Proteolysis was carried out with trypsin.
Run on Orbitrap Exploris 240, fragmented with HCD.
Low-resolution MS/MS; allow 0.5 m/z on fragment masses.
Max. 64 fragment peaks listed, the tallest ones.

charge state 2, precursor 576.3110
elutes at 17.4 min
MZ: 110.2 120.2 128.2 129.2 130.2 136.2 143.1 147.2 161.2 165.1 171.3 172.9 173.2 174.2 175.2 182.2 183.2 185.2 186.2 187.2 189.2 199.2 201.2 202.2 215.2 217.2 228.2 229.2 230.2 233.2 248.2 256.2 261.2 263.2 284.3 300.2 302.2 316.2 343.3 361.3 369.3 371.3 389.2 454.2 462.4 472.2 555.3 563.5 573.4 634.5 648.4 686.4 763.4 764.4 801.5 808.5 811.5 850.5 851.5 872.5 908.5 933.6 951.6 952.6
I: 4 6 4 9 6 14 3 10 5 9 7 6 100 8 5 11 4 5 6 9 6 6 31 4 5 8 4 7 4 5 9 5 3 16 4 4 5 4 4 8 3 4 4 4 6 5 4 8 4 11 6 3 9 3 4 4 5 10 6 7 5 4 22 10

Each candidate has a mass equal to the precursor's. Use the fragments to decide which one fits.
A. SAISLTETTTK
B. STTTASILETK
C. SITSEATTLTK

SITSEATTLTK, choice C.

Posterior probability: 99%
Assigned peaks: 173.2: a2, 201.2: b2, 951.6: y9, 634.5: y6, 850.5: y8, 147.2: y1, 952.6: y9 isotope, 248.2: y2, 763.4: y7, 129.2: y1-H2O, 361.3: y3, 563.5: y5, 462.4: y4, 851.5: y8 isotope, 302.2: b3, 284.3: b3-H2O, 389.2: b4, 933.6: y9-H2O, 371.3: b4-H2O, 343.3: y3-H2O, 764.4: y7 isotope